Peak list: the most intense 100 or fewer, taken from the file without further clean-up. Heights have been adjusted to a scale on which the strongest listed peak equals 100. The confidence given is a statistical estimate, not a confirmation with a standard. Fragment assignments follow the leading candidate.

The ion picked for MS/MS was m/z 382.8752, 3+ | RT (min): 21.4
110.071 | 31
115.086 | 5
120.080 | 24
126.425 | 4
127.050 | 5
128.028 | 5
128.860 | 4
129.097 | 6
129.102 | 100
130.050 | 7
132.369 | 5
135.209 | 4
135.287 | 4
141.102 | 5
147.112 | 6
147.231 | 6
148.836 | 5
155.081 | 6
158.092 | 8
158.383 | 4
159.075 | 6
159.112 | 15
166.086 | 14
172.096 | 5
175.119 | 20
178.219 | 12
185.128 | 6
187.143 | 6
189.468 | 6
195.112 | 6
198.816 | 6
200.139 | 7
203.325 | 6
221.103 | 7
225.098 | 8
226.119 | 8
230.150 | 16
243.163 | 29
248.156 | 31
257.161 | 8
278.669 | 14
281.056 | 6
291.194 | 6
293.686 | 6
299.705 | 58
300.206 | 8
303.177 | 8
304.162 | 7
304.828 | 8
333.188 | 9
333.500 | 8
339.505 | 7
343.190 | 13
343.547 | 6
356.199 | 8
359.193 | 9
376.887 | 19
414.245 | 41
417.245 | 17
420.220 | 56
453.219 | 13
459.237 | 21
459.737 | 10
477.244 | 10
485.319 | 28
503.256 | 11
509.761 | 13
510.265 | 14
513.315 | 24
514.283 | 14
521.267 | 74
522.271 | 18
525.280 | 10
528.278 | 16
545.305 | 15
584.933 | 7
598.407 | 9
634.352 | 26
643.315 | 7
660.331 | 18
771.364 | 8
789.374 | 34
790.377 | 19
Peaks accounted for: 417.245: y3 | 545.305: y4 | 660.331: y5 | 789.374: y6 | 459.237: y7 2+ | 509.761: y8 2+ | 230.150: b2 | 528.278: y4-NH3 | 771.364: y6-H2O | 459.737: y7 2+ isotope | 510.265: y8 2+ isotope | 790.377: y6 isotope
Candidates, best first: {"KTKEDQERL": "90%"}
Modifications: none | Molecular formula: C47H83N15O18 | Error: -0.2 ppm | Share of listed intensity explained: 17% | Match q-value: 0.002 | Protein match: 2-5A-dependent ribonuclease (RNASEL, Q05823) | Position in protein: 156-164 | Measured neutral mass: 1145.604 Da | Residues whose order the peaks leave open: E7-L9

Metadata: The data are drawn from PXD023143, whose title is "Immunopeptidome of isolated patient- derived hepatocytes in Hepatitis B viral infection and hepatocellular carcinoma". In terms of species, the sample is from Homo sapiens. Sample conditions: extract: HLA-I bound peptides (immunoprecipitation). Which protease was used? None; the peptides were measured undigested. Fragmentation: HCD; instrument: Orbitrap Fusion Lumos.